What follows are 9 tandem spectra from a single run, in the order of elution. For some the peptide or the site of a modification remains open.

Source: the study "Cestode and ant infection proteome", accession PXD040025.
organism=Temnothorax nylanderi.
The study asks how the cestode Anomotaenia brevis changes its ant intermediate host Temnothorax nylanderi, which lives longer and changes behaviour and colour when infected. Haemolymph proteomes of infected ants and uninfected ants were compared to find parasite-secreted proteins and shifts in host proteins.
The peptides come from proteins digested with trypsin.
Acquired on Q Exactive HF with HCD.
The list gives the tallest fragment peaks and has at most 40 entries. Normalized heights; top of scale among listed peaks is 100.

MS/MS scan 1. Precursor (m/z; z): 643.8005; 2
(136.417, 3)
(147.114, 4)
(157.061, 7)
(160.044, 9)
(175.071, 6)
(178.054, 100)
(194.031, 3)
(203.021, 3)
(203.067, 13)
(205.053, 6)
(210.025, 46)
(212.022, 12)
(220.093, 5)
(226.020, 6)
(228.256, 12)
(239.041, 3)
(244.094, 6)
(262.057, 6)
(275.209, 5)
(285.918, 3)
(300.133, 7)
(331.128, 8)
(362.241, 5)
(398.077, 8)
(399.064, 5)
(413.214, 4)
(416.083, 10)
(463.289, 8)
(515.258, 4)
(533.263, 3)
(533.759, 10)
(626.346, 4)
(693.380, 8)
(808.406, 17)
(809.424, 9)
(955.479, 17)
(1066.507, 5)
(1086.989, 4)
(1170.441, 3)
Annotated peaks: {"y8": 955.48, "y7": 808.41, "b2": 203.07, "y9-NH3^2": 533.76, "y4": 463.29, "b3": 331.13, "y6": 693.38, "a2": 175.07, "y2": 275.21, "y9-NH3": 1066.51, "y3": 362.24, "y1": 147.11, "y9-H2O^2": 533.26}
Candidates: {"SDQFDTETSKK at M+1": "99%"}
Molecular formula: C53H84N14O23
Calculated mass: 1284.5834 Da
Backbone bonds with an ion: 8 of 10
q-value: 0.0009
Order not shown by the fragments: S1-D2, T6-E7

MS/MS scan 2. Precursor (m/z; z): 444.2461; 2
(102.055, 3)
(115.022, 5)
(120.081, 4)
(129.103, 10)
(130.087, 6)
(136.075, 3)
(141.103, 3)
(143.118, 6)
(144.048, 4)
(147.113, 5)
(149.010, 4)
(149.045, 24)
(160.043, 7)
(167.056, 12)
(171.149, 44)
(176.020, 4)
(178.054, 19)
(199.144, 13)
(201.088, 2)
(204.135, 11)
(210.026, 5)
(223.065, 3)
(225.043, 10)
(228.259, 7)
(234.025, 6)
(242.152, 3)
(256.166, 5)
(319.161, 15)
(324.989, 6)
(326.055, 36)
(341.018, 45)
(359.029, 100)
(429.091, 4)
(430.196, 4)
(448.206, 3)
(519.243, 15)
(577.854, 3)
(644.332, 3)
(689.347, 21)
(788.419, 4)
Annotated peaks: {"a2": 171.15, "y6": 689.35, "y4": 519.24, "y2": 319.16, "b2": 199.14, "y1-H2O": 129.10, "y1-NH3": 130.09, "b3": 256.17, "y1": 147.11, "y7": 788.42, "y3-H2O": 430.20, "internal GIA": 242.15, "imm E": 102.06, "y3": 448.21}
Candidates: {"VVGIAED(+57.02)K": "75%", "something else": "25%"}

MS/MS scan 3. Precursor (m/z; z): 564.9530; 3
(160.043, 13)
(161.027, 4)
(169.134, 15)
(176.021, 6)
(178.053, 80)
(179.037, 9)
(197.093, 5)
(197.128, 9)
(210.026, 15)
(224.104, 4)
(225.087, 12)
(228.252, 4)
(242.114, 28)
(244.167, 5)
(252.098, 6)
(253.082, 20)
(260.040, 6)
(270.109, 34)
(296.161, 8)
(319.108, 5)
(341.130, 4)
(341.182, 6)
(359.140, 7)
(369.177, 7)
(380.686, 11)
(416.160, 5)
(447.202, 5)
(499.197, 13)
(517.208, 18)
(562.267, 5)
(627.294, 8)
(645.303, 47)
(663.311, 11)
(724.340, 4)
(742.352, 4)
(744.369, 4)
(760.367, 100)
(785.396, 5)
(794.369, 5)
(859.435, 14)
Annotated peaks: {"y7": 794.37, "b7": 785.40}
Candidates: {"LRSENGQLAIC(+57.02)SESK at M+1": "60%", "something else": "40%"}

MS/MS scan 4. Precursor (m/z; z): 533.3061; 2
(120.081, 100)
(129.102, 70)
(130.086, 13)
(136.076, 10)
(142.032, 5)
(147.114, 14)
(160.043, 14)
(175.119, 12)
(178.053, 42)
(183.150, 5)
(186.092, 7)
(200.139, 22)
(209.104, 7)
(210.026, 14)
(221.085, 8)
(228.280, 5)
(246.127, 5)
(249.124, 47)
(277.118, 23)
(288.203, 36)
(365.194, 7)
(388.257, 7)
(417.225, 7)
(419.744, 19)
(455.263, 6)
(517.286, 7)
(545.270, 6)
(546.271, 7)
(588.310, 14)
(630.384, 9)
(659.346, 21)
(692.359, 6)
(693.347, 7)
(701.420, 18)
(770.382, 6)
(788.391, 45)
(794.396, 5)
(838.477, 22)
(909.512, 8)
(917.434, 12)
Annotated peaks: {"a1": 129.10, "y8": 838.48, "a2": 200.14, "y8^2": 419.74, "y7": 701.42, "y1": 147.11, "y1-NH3": 130.09, "y6": 630.38, "y9": 909.51, "b3": 365.19, "y4": 388.26, "y9^2": 455.26}
Candidates: {"(+57.02)-VAHALEAGLK": "75%", "something else": "25%"}

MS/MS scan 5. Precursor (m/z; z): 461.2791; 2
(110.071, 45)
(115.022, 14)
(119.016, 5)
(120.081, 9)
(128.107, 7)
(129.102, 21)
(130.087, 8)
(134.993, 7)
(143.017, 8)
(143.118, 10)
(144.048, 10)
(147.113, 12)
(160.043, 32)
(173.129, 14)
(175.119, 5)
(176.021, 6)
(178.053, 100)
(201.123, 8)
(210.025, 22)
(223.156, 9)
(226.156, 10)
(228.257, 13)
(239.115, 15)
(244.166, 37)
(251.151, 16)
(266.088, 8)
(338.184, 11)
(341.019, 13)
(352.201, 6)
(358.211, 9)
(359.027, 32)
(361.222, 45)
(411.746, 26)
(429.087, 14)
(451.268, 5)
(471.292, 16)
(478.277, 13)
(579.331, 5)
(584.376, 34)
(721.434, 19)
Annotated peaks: {"imm H": 110.07, "y6^2": 361.22, "y2": 244.17, "y5": 584.38, "y7^2": 411.75, "y1-H2O": 129.10, "y6": 721.43, "internal HL": 251.15, "y4": 471.29, "internal TH": 239.12, "a2": 173.13, "internal HLLN": 478.28, "y1": 147.11, "b3": 338.18, "y2-H2O": 226.16, "internal HL-CO": 223.16, "y3": 358.21, "b2": 201.12, "y1-NH3": 130.09, "internal THL": 352.20, "b4": 451.27}
Candidates: {"VTHLLNPK": "99%"}
Molecular formula: C42H72N12O11
Calculated mass: 920.5444 Da
Backbone bonds with an ion: 7 of 7
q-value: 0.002
Order not shown by the fragments: none

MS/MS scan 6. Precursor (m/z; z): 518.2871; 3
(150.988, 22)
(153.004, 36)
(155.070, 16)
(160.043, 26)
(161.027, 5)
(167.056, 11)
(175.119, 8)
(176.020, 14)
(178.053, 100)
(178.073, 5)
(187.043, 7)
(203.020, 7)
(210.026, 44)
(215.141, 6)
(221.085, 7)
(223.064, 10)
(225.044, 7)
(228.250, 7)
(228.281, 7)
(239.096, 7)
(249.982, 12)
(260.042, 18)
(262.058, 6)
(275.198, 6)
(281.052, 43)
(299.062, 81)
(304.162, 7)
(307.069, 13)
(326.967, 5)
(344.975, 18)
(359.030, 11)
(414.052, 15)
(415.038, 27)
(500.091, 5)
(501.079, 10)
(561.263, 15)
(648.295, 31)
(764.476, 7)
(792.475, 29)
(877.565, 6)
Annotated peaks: {"y6": 648.30, "b8": 792.48, "y5": 561.26, "y1": 175.12, "y2": 304.16, "a8": 764.48}
Candidates: {"PLRPIASGISGAEER": "85%", "something else": "15%"}
Molecular formula: C66H113N21O22
Calculated mass: 1551.8369 Da
Backbone bonds with an ion: 5 of 14
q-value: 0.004
From protein: Uncharacterized protein LOC112452721 isoform X1 (LOC112452721, A0A6J1PGZ8)
Order not shown by the fragments: P1-G8, G11-E13

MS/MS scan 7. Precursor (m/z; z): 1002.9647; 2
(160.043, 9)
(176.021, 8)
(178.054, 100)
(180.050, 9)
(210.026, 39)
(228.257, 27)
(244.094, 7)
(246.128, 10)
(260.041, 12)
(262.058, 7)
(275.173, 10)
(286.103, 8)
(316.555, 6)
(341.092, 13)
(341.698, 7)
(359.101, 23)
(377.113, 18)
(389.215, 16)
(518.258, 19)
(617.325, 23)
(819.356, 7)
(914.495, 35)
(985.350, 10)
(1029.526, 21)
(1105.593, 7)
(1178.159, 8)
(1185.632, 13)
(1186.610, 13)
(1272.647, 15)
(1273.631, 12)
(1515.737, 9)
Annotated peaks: nothing assigned
Candidates: not identified

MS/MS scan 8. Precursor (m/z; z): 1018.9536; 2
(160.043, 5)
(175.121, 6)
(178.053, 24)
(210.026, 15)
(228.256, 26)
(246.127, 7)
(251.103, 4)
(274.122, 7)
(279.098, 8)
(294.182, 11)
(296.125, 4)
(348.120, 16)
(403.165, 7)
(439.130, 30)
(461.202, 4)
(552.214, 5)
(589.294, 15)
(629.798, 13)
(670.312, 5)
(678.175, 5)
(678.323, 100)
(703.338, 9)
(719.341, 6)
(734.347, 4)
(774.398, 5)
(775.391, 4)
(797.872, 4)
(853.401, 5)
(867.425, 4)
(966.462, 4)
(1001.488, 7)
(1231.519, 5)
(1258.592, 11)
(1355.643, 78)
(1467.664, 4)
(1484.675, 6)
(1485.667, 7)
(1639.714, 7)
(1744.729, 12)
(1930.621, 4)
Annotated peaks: {"y12^2": 678.32, "y12": 1355.64, "b3": 439.13, "y5": 589.29, "y11^2": 629.80, "y11": 1258.59, "y6": 703.34, "b2": 279.10, "y13+i": 1485.67, "internal C(+57.02)LE": 403.17, "internal C(+57.02)L": 274.12, "internal C(+57.02)L-CO": 246.13, "y1": 175.12, "y13": 1484.68, "b4": 552.21, "y13-NH3": 1467.66, "a2": 251.10}
Candidates: {"DYC(+57.02)LEPPC(+57.02)GQLNPTSER at M+1": "99%"}
Molecular formula: C84H130N24O31S2
Calculated mass: 2034.8775 Da
Backbone bonds with an ion: 8 of 16
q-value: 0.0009
Order not shown by the fragments: D1-Y2, P7-L11, P13-E16

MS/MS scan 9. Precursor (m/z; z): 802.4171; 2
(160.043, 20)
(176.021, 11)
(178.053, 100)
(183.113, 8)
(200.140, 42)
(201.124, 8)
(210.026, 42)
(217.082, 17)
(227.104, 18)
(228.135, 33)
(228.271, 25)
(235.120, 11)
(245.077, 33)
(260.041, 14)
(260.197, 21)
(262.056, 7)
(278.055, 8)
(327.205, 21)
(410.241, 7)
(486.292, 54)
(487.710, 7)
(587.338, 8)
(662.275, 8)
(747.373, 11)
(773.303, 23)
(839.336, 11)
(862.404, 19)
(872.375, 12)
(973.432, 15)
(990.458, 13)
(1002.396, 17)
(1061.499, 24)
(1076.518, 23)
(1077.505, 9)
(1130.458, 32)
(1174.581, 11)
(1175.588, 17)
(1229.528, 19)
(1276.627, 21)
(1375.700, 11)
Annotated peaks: {"a2": 200.14, "b2": 228.14, "y9": 1076.52, "y2": 260.20, "y11": 1276.63, "b3": 327.21, "y10": 1175.59, "y12": 1375.70, "b4-H2O": 410.24}
Candidates: {"NLVTVTEDEQDVLK at M+1": "90%"}
Molecular formula: C68H115N17O27
Calculated mass: 1601.8148 Da
Backbone bonds with an ion: 5 of 13
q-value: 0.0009
Order not shown by the fragments: N1-L2, T6-V12, L13-K14